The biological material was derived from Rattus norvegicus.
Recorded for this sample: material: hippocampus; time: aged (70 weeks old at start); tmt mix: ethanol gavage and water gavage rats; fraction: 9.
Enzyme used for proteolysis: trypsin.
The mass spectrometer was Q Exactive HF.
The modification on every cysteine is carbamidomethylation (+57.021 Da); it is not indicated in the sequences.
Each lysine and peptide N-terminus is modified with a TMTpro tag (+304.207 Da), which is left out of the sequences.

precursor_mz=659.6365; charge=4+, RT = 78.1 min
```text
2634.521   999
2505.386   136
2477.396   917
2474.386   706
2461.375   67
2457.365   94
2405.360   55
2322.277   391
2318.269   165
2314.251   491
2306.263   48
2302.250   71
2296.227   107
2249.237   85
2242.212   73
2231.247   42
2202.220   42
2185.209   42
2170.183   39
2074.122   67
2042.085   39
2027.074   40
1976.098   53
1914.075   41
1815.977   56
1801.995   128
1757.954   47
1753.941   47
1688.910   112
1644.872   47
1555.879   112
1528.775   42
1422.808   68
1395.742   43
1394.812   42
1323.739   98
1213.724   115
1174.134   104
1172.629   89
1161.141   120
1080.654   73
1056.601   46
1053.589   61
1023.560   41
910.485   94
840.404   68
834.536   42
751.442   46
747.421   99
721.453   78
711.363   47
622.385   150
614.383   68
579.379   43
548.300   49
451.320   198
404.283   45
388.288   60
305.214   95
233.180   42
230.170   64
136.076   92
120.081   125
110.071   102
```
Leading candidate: no reliable match